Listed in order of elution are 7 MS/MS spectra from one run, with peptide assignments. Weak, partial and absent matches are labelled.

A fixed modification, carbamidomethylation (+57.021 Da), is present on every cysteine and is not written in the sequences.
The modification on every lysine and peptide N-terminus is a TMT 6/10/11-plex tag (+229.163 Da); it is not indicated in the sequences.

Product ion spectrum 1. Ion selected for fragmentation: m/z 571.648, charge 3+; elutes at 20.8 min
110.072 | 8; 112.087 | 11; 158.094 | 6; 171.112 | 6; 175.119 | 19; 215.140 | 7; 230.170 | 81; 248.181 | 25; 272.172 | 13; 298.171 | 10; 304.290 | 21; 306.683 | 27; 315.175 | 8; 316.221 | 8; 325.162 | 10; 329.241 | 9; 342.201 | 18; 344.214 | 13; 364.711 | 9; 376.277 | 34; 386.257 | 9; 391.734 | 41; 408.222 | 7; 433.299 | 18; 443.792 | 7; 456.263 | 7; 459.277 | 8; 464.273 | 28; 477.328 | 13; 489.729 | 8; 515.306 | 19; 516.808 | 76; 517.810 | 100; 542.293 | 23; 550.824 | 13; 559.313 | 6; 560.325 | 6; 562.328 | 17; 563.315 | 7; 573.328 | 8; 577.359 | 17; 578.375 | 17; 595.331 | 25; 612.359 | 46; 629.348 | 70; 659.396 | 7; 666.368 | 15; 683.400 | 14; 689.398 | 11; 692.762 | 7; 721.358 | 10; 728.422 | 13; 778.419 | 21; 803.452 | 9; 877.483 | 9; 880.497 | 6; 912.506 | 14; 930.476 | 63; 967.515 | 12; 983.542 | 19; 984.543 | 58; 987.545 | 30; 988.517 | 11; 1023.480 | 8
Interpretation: VGENVSDVAPSRPR at M+1 (99%)
Modified residues: only the fixed ones
Ions assigned: whole tag 230.170; b4 629.348; b7 930.476; y5 612.359; y7++ 391.734; y5++ 306.683; y5-NH3 595.331; y10++ 542.293; b3 515.306; y1 175.119; y6++ 342.201; y6-NH3 666.368; y6 683.400; b5 728.422; y2 272.172; y9-NH3 967.515; R-NH3 immonium 112.087; y5-NH3++ 298.171; b1 329.241; b2 386.257; y1-NH3 158.094

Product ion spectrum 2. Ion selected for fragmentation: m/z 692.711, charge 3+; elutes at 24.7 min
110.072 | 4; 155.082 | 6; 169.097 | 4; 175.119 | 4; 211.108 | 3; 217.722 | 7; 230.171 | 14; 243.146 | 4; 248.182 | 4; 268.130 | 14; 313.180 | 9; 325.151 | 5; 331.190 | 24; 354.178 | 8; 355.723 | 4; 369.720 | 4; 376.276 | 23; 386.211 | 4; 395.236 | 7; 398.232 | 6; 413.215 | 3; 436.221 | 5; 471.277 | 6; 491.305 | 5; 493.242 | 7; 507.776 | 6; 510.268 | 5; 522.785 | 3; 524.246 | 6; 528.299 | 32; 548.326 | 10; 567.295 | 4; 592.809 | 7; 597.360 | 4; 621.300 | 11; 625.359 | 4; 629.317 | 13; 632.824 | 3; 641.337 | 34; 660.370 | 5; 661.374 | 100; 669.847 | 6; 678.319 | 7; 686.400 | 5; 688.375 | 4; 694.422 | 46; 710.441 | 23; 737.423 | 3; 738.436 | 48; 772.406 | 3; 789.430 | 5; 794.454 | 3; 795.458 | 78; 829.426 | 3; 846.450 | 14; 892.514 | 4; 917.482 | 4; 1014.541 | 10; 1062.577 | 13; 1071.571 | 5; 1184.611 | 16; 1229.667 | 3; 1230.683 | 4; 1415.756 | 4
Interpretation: GP[+15.9949]AGPIGPP[+15.9949]GPAGQP[+15.9949]GDK (70%); or other (30%)
Ions assigned: y4 661.374; b7 795.458; b6 738.436; y11++ 641.337; b4 528.299; y4++ 331.190; a6 710.441; y1 376.276; y10 1184.611; y6 846.450; whole tag 230.171; int. GPP[+15.9949] 268.130; b10 1062.577; y8 1014.541; y3 548.326; int. PAGQ 354.178; int. PP[+15.9949]GPAG 493.242; y10++ 592.809; int. P[+15.9949]GPAGQ 524.246; y12++ 669.847; b3 471.277; int. GP 155.082; y8++ 507.776; int. GPP[+15.9949]G 325.151; y9 1071.571; y2 491.305; int. PP[+15.9949]GPA 436.221; y5 789.430; int. PA 169.097; b5 625.359; b8 892.514; b12 1230.683; a5 597.360; y7 917.482; b14 1415.756; y5-H2O++ 386.211; y5-NH3 772.406; int. PP[+15.9949] 211.108; y6-NH3 829.426; y11-NH3++ 632.824

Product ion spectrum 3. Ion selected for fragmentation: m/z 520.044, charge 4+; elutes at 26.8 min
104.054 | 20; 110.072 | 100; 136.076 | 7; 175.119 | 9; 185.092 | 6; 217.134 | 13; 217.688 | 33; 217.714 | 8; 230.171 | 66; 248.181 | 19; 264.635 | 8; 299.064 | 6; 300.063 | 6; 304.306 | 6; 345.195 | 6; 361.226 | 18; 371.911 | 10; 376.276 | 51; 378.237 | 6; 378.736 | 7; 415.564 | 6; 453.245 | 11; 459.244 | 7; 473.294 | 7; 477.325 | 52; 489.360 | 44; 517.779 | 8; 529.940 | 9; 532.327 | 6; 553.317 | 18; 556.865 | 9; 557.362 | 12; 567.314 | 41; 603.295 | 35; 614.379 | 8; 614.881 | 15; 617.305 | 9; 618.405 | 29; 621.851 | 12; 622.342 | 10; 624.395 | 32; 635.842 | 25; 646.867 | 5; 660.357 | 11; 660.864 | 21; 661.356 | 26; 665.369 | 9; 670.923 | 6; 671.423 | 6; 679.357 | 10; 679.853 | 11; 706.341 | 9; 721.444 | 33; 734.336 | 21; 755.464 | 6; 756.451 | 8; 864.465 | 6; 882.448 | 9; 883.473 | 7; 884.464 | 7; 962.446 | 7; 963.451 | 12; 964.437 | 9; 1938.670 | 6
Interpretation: DNSGMIDKHELK at M+3 (90%)
Modified residues: only the fixed ones
Ions assigned: H immonium 110.072; whole tag 230.171; y1 376.276; y2 489.360; b4 603.295; y3 618.405; b8++ iso1 660.864; b5 734.336; M immonium 104.054; y6++ iso1 614.881; y5++ iso1 557.362; b7 iso1 963.451; b8++ 660.357; y5++ 556.865; a5 706.341; y6++ 614.379; b7 962.446; y4++ iso1 378.736; b2 459.244; y7++ iso1 671.423; y4 755.464; b1 345.195; y4++ 378.237; y7++ 670.923

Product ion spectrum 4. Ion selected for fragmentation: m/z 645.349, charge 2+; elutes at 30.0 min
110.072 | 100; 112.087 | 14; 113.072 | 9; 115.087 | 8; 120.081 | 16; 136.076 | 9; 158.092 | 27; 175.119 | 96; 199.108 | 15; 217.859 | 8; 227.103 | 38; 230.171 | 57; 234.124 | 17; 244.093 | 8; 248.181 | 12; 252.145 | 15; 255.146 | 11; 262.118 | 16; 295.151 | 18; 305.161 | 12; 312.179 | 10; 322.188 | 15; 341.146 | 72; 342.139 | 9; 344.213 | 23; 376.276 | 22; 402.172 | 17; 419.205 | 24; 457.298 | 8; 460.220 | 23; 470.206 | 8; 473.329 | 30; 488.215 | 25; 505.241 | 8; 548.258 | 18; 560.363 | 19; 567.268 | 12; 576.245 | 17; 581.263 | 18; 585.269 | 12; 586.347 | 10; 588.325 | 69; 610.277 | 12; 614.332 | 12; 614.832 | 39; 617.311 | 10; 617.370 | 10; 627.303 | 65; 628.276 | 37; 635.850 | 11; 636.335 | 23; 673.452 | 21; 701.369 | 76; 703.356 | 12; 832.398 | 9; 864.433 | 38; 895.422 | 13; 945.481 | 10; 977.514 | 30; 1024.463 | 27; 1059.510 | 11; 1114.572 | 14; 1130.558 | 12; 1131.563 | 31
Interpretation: NIEDYIHR at M+1 (99%)
Modified residues: only the fixed ones
Ions assigned: H immonium 110.072; y1 175.119; b4 701.369; y4 588.325; whole tag 230.171; b5 864.433; b6 977.514; y1-NH3 158.092; b1 344.213; precursor-NH3++ 636.335; y2-NH3 295.151; b7 1114.572; R-NH3 immonium 112.087; y5 703.356; b3 586.347; y7 945.481; y2 312.179; Y immonium 136.076; y6 832.398; b2 457.298

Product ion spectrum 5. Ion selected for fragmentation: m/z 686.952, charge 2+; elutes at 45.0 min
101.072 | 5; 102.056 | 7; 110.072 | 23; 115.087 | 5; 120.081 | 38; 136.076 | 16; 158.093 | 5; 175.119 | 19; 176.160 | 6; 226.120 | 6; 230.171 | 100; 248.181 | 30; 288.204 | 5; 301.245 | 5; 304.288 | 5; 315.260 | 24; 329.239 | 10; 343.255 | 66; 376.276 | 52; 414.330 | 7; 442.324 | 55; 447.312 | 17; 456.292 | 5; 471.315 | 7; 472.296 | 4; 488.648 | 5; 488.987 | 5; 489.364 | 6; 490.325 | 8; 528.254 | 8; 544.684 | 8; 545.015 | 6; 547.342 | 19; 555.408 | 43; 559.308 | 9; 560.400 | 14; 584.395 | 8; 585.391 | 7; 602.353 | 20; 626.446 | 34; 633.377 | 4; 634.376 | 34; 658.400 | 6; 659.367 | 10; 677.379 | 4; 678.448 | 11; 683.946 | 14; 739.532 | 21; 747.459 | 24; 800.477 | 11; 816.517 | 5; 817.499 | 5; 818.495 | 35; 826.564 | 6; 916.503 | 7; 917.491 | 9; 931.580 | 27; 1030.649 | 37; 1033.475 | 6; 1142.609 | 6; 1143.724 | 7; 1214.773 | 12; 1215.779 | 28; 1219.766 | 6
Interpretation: IVIALSGNK (99%)
Modified residues: only the fixed ones
Specificity: one end was not made by the enzyme
Ions assigned: whole tag 230.171; b1 343.255; b2 442.324; y1 376.276; b3 555.408; y8 1030.649; y6 818.495; y4 634.376; b4 626.446; y7 931.580; a1 315.260; y5 747.459; b5 739.532; y3 547.342; y2 490.325; a2 414.330; b6 826.564

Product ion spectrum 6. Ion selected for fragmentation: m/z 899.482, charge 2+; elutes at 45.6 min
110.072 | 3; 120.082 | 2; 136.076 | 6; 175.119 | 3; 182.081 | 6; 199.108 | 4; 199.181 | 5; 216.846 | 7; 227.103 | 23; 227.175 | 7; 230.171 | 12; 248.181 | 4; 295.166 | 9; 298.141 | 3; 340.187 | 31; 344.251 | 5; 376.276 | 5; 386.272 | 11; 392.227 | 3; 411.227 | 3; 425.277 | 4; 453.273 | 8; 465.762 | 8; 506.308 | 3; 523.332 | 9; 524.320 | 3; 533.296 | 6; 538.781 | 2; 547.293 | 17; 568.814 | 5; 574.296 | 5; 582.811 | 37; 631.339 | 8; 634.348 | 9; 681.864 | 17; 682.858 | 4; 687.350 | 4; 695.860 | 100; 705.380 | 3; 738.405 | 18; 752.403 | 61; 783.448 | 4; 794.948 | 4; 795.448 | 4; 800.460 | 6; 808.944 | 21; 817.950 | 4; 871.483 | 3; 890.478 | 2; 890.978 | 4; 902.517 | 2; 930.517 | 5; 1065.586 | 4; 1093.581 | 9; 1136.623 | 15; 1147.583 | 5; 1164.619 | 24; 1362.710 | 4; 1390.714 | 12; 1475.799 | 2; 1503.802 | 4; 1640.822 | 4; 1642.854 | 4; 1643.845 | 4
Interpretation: RHPYFYAPELLY (99%)
Modified residues: only the fixed ones
Specificity: one end was not made by the enzyme
Ions assigned: b9++ 695.860; b10++ 752.403; b7++ 582.811; int. PEL 340.187; b7 1164.619; int. PE 227.103; b11++ 808.944; b6++ 547.293; a7 1136.623; b9 1390.714; whole tag 230.171; b1 386.272; y2 295.166; y5 634.348; b6 1093.581; b2 523.332; b8++ 631.339; int. PELL 453.273; int. LL 227.175; Y immonium 136.076; y1 182.081; b5 930.517; int. LL-CO 199.181; b7-NH3++ 574.296; b7-NH3 1147.583; b10 1503.802; precursor-H2O++ iso1 890.978; a6 1065.586; b4 783.448; int. PE-CO 199.108; a9 1362.710; b9-NH3++ 687.350; int. APE 298.141; int. APEL 411.227; b2-NH3 506.308; H immonium 110.072; y6 705.380; a10 1475.799; F immonium 120.082; a5 902.517; precursor-H2O++ 890.478; b6-NH3++ 538.781

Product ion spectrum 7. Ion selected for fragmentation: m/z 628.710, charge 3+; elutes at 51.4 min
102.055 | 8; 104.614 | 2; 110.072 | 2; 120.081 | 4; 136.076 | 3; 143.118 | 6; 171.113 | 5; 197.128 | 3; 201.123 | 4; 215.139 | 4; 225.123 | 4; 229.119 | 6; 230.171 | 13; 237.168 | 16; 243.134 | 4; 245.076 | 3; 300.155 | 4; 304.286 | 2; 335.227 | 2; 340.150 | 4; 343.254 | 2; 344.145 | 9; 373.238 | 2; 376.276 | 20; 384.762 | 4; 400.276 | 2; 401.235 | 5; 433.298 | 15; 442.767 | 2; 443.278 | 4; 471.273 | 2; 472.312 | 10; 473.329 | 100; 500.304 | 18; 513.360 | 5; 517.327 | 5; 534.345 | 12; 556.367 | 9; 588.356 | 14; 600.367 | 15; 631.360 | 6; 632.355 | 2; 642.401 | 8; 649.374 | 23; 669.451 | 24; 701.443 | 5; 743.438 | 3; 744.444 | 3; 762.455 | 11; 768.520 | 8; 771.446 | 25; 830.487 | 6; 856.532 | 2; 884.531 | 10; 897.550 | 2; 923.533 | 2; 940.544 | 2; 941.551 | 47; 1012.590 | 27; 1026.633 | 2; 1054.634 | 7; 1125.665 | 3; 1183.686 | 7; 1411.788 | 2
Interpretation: LGLEELGIELDPK (99%)
Modified residues: only the fixed ones
Specificity: one end was not made by the enzyme
Ions assigned: y2 473.329; b7 941.551; b5 771.446; y1 376.276; y2++ 237.168; y3 588.356; whole tag 230.171; b6 884.531; b4 642.401; E immonium 102.055; b8 1054.634; b9 1183.686; int. LD 229.119; y5 830.487; int. GL-CO 143.118; y4 701.443; int. GL 171.113; b3 513.360; int. LE-CO 215.139; int. LE 243.134; int. LE-H2O 225.123; int. GLE 300.155; int. LD-CO 201.123; b1 343.254; b7-H2O 923.533; a6 856.532; b2 400.276; b11 1411.788

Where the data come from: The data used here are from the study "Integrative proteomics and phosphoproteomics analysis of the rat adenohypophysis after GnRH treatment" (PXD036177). Derived from Rattus norvegicus. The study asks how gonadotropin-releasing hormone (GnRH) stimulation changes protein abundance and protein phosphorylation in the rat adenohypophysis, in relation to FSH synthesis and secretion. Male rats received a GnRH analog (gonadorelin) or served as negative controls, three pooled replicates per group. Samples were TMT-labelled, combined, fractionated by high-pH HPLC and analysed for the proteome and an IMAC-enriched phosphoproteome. Adenohypophysis lysed in 8 M urea, reduced, alkylated, trypsin digested, TMT labelled, high-pH reverse-phase fractionated, IMAC phosphopeptide enrichment; EASY-nLC 1200 nanoLC coupled to Q Exactive HF-X, DDA, MaxQuant. Experimental condition: material: adenohypophysis; multiplexed conditions: negative control and GnRH (gonadorelin) treated. The enzyme used for digestion was trypsin. Tandem mass spectra were obtained by HCD.